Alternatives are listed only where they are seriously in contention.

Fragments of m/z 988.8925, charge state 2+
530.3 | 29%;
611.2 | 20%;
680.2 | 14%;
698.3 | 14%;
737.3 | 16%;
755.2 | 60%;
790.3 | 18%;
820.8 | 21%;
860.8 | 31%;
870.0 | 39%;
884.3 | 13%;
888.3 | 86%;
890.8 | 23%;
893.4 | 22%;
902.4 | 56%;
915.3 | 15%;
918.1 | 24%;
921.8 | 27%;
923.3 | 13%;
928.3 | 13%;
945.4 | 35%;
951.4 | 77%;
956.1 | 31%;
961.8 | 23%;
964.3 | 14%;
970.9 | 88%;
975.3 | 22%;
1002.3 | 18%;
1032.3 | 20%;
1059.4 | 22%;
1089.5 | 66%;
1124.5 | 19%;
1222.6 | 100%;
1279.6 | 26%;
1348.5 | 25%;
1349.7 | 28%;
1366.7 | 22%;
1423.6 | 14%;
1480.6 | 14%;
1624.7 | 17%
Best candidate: (+229.16)-SSGS(+79.97)PYGGGYGSGGGSGGYG
Assignment confidence: 80%
Also possible: (+229.16)-SS(+79.97)GSPYGGGYGSGGGSGGYG, probability 10%
Protein's organism: Homo sapiens
Peak assignments (first sequence): 611.2 [y8] | 698.3 [y9] | 755.2 [y10] | 975.3 [y12] | 1032.3 [y13] | 1089.5 [y14] | 1349.7 [y16] | 888.3 [b6] | 945.4 [b7] | 1002.3 [b8] | 1059.4 [b9] | 1222.6 [b10] | 1279.6 [b11] | 1366.7 [b12] | 1423.6 [b13] | 1480.6 [b14] | 1624.7 [b16] | 680.2 [y9-18] | 737.3 [y10-18] | 530.3 [b4-98] | 790.3 [b6-98] | 1124.5 [b10-98] | 1348.5 [b12-18]

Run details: Biological source: Homo sapiens. The sample: strain: HEK293T; material: cells; extract: phosphopeptide enrichment (Fe-NTA); fraction: 3. Peptides were produced with trypsin as the protease. Data were collected with CID fragmentation on Orbitrap Fusion Lumos. Fragment masses are of low resolution, good to about 0.5 m/z.